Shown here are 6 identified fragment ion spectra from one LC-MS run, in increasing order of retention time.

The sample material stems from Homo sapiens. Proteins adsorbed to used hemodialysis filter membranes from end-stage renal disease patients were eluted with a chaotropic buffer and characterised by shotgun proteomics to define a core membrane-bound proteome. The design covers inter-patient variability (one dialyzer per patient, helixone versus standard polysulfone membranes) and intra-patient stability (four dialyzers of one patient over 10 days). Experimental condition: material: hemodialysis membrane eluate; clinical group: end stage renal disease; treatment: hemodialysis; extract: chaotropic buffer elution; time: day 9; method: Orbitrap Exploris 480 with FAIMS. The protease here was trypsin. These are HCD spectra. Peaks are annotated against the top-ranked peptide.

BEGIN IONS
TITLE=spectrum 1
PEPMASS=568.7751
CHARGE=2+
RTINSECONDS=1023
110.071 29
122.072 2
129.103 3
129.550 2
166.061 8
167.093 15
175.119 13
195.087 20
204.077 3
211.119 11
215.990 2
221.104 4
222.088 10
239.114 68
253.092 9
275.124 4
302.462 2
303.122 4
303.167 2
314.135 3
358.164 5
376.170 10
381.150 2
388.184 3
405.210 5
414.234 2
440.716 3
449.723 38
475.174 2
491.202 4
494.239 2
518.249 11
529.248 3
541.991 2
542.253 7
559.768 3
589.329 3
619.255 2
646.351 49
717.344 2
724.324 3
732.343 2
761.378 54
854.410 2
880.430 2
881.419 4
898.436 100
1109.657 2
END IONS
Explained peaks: 175.119: y1 | 405.210: y3 | 589.329: y5 | 646.351: y6 | 761.378: y7 | 898.436: y8 | 449.723: y8²⁺ | 518.249: y9²⁺ | 239.114: b2 | 376.170: b3 | 491.202: b4 | 619.255: b6 | 732.343: b7 | 388.184: y3-NH3 | 880.430: y8-H2O | 881.419: y8-NH3 | 440.716: y8-H2O²⁺ | 221.104: b2-H2O | 358.164: b3-H2O | 211.119: a2 | 559.768: precursor-H2O²⁺ | 253.092: int. HD | 275.124: int. HH | 381.150: int. HDGA | 110.071: immonium H
Peptide matches:
* THHDGAITER (prob. 0.99)
Elemental formula: C46H73N17O17; Matched intensity: 81%; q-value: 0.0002; Taxon: Homo sapiens; Residues whose order the peaks leave open: T8-E9

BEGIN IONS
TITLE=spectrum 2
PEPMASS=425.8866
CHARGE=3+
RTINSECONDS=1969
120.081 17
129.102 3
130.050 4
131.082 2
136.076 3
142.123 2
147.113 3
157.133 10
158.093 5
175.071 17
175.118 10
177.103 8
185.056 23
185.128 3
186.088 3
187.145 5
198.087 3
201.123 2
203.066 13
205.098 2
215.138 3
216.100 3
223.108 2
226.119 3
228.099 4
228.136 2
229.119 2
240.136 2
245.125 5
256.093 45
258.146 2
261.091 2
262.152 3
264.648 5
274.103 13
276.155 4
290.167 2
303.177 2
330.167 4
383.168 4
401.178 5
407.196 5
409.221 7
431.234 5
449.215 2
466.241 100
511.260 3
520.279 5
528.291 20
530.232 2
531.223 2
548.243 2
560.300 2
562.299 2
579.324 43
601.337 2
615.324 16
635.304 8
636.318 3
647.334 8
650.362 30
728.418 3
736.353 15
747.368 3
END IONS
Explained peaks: 175.118: y1 | 303.177: y2 | 431.234: y3 | 528.291: y4 | 264.648: y4²⁺ | 615.324: y5 | 728.418: y6 | 186.088: b2 | 401.178: b4 | 548.243: b5 | 511.260: y4-NH3 | 383.168: b4-H2O | 530.232: b5-H2O | 531.223: b5-NH3 | 158.093: a2 | 120.081: immonium F
Peptide matches:
* NANTFISPQQR (prob. 0.99)
Elemental formula: C54H86N18O18; Matched intensity: 19%; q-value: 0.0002; Taxon: Homo sapiens; Residues whose order the peaks leave open: N1-A2, N3-T4

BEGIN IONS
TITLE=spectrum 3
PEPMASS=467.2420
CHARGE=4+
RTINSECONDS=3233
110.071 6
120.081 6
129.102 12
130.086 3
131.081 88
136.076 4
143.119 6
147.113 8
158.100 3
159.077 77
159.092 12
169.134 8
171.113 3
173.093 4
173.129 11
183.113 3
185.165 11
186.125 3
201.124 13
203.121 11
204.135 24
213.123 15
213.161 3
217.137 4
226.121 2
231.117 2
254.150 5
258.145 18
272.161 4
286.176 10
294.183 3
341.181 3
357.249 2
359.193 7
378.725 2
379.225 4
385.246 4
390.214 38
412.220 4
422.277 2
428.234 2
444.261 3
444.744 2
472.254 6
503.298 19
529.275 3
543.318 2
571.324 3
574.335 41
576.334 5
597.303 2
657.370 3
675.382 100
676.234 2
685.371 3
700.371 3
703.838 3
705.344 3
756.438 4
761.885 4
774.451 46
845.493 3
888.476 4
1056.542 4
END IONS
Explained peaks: 147.113: y1 | 294.183: y2 | 422.277: y3 | 700.371: y5 | 1056.542: y8 | 597.303: y9²⁺ | 761.885: y12²⁺ | 213.161: b2 | 129.102: y1-H2O | 130.086: y1-NH3 | 703.838: y11-NH3²⁺ | 185.165: a2 | 110.071: immonium H | 120.081: immonium F | 136.076: immonium Y
Peptide matches:
* VLMVETHNEIYDKFK (prob. 0.90)
Elemental formula: C85H132N20O25S; Matched intensity: 10%; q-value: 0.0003; Taxon: Homo sapiens; Residues whose order the peaks leave open: V1-L2, V4-T6, N8-I10, Y11-D12

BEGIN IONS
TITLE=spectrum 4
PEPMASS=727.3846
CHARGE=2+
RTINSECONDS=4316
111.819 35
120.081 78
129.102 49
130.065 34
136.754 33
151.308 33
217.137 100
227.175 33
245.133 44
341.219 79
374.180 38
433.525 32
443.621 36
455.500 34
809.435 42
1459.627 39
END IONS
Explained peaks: 341.219: y3 | 809.435: y7 | 245.133: b2 | 374.180: b3 | 129.102: y1-H2O | 217.137: a2
Peptide matches:
* MLELSAPELEPPK (prob. 0.90)
Elemental formula: C65H108N14O21S; Matched intensity: 48%; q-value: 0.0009; Taxon: Homo sapiens; Residues whose order the peaks leave open: M1-L2, L4-A6, P7-E10, P11-K13

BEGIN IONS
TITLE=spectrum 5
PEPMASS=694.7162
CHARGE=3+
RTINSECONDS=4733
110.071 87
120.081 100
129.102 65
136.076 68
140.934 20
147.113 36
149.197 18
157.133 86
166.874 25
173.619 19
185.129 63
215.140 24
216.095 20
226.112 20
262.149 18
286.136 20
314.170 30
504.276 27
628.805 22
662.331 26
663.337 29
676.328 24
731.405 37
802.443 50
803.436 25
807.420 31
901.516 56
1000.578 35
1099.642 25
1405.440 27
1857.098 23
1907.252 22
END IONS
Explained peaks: 262.149: y2 | 504.276: y4 | 731.405: y6 | 802.443: y7 | 901.516: y8 | 1000.578: y9 | 1099.642: y10 | 185.129: b2 | 314.170: b3 | 157.133: a2 | 110.071: immonium H | 136.076: immonium Y
Peptide matches:
* ALEIYQHQVVVANILESR (prob. 0.99)
Elemental formula: C93H152N26O28; Matched intensity: 49%; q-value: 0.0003; Taxon: Homo sapiens; Residues whose order the peaks leave open: A1-L2, I4-Q8, N13-I14, L15-E16, S17-R18

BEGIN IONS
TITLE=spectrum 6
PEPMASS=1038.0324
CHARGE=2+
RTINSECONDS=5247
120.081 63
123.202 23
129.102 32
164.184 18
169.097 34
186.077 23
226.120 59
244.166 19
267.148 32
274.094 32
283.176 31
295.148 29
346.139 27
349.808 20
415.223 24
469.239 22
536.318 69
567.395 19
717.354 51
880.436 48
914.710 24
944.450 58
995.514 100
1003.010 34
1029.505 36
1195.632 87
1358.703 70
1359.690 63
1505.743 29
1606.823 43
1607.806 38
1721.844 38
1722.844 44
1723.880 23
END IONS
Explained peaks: 536.318: y4 | 995.514: y9 | 1195.632: y11 | 1358.703: y12 | 1505.743: y13 | 1606.823: y14 | 1721.844: y15 | 169.097: b2 | 226.120: b3 | 469.239: b5 | 717.354: b7 | 880.436: b8 | 1029.505: precursor-NH3²⁺ | 283.176: int. PGK | 120.081: immonium F | 1722.844: y15 isotope
Peptide matches:
* APGKDTFYSLGSSLDITFR (prob. 0.99)
Elemental formula: C94H143N23O30; Matched intensity: 61%; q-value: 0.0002; Taxon: Homo sapiens; Residues whose order the peaks leave open: A1-P2, S9-L10, G11-D15, I16-R19